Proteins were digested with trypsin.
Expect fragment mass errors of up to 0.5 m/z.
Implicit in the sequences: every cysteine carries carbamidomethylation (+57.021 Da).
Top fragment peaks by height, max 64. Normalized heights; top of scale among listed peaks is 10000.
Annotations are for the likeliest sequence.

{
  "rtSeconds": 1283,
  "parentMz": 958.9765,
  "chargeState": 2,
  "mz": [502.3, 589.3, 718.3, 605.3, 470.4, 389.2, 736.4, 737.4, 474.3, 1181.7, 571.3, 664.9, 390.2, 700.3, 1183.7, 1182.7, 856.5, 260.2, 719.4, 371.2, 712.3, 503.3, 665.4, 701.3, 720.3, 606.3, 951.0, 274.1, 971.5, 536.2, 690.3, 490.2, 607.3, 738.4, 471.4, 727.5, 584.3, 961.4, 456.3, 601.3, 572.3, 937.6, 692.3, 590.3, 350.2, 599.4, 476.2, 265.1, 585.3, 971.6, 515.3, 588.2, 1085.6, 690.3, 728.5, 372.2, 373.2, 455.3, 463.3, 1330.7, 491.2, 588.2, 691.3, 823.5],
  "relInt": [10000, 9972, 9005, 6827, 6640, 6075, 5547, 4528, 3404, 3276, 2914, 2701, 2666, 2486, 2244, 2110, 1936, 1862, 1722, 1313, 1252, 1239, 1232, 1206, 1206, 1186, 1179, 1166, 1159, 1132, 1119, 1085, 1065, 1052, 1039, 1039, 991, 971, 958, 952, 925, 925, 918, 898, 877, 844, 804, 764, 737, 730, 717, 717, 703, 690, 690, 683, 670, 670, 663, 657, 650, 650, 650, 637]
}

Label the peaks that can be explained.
{"260.2": "y2", "274.1": "b3", "371.2": "b4-H2O", "389.2": "b4", "470.4": "y4", "471.4": "y4 M+1", "474.3": "a5", "502.3": "b5", "503.3": "b5 M+1", "571.3": "b6-H2O", "572.3": "b6-H2O M+1", "589.3": "b6", "590.3": "b6 M+1", "664.9": "y11++", "718.3": "b7-H2O", "719.4": "b7-H2O M+1", "727.5": "y6", "736.4": "b7", "856.5": "y7", "971.5": "y8", "1181.7": "y10", "1182.7": "y10 M+1"}

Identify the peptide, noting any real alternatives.
DTGDLSFPIDEEQPILK, 0.99

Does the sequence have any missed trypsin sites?
No missed cleavages.

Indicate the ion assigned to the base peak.
m/z 502.3 is identified as b5, representing the first 5 residues (DTGDL), charge 1+.

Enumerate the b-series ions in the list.
b3, b4, b5, b6 and b7.